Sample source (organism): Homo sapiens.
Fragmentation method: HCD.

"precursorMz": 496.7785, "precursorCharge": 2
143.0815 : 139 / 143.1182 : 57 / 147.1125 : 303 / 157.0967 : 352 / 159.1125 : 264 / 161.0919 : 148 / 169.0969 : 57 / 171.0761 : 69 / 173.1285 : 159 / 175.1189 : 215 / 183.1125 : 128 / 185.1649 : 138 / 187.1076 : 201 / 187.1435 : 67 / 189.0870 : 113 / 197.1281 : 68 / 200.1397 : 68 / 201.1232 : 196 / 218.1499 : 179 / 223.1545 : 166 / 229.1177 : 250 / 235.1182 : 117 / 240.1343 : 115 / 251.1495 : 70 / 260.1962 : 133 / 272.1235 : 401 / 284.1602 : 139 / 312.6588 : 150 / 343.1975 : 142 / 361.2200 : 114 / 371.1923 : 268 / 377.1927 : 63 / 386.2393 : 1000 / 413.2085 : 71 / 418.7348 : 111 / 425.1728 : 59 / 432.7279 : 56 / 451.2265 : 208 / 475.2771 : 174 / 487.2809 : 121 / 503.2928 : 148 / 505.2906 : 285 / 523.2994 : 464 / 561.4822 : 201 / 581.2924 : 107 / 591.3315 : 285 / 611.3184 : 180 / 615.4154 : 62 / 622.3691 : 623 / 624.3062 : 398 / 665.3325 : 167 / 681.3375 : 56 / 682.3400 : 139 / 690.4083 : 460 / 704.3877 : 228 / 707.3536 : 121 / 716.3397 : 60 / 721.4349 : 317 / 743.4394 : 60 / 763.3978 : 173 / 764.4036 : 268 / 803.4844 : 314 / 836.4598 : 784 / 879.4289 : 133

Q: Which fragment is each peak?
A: 147.1125 y1, 218.1499 y2, 386.2393 y4, 523.2994 y5, 622.3691 y6, 721.4349 y7, 361.2200 y7^2+, 836.4598 y8, 418.7348 y8^2+, 157.0967 b1, 272.1235 b2, 371.1923 b3, 200.1397 y2-H2O, 201.1232 y2-NH3, 343.1975 a3, 143.0815 int. AA, 169.0969 int. PA, 235.1182 int. HP, 240.1343 int. PAA, 377.1927 int. HPAA, 451.2265 int. DVVH

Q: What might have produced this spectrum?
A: [Carbamyl]-LDVVHPAAK
Reliability: secure